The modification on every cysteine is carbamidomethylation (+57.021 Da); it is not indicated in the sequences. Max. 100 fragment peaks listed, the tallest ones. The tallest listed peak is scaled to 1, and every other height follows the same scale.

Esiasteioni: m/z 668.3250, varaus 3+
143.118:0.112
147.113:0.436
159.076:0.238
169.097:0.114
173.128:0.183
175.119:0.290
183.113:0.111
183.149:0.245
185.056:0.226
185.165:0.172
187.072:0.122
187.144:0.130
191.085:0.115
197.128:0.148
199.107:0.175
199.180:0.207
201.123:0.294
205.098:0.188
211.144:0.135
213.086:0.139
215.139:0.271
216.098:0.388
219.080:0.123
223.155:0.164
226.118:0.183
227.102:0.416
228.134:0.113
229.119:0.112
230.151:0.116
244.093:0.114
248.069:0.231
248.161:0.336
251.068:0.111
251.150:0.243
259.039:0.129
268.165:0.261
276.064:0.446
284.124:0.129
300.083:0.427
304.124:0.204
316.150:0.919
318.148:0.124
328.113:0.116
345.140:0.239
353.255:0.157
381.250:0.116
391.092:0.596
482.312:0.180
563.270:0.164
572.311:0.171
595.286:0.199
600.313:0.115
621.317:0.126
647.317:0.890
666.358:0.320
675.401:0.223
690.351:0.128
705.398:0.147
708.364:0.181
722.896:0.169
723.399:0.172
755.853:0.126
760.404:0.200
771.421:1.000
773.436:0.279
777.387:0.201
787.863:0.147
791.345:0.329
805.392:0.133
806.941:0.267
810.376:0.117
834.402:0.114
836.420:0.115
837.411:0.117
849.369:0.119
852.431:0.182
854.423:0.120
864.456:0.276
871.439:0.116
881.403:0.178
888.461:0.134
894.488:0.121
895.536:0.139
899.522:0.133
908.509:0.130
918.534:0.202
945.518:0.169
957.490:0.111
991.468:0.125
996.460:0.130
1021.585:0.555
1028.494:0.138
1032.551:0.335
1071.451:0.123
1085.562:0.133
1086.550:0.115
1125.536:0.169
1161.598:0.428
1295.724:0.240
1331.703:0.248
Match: DCDAPLGIESGKIPNSAMK
Estimated confidence: 99%
PTMs: only the fixed ones
Calculated mass: 2001.9500 Da
Error: +1.6 ppm
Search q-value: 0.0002
Protein: F5/8 type C domain-containing protein (PMEA_00001637, A0AAU9WC68)
Measured neutral mass: 2001.953 Da
Residues whose order the peaks leave open: D1-C2, G7-I8, G11-K12, P14-M18
Annotated peaks:
147.113	y1
647.317	y6
760.404	y7
945.518	y9
1032.551	y10
1161.598	y11
1331.703	y13
666.358	y13 2+
722.896	y14 2+
771.421	y15 2+
806.941	y16 2+
864.456	y17 2+
276.064	b2
391.092	b3
248.069	a2
268.165	internal PLG
284.124	internal DAP
381.250	internal PLGI
723.399	y14 2+ 13C
Another precursor seems to contribute: TNEIHIYTLDKNTLVTK (3+), giving b2 216.098, y2 248.161, b3 345.140, b5 595.286, y6 675.401, b6 708.364, b9 1085.562, y11 1295.724

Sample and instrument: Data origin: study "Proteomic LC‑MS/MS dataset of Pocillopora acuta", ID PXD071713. The analysed material came from Pocillopora acuta. Cleaved with trypsin. Peptides were fragmented with HCD and the spectra were recorded on Q Exactive HF.